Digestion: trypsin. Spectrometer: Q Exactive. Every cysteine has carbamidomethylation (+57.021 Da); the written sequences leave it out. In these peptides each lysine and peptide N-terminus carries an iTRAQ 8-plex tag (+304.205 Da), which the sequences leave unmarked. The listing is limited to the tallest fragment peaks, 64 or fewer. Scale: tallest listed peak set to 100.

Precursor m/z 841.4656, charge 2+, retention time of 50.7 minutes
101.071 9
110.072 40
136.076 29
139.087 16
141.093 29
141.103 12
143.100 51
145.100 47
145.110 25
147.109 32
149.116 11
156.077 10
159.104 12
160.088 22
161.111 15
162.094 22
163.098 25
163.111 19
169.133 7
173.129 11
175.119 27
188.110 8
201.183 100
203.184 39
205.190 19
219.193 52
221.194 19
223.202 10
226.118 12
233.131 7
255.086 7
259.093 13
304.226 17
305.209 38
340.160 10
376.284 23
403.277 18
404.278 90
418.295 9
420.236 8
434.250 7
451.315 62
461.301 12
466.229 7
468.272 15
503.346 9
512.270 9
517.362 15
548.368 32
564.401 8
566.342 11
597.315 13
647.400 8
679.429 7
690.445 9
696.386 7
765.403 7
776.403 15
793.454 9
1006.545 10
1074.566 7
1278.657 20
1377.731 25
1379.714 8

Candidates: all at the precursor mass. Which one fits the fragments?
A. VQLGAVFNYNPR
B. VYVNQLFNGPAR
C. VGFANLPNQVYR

Answer: C
The b and y ions that match come to 3 for A, 3 for B and 7 for C.

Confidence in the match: 99%
Peak identities:
101.071 immonium Q
136.076 immonium Y
175.119 y_1
376.284 a_1
404.278 b_1
461.301 b_2
776.403 y_6
793.454 b_5
1074.566 y_9
1278.657 y_11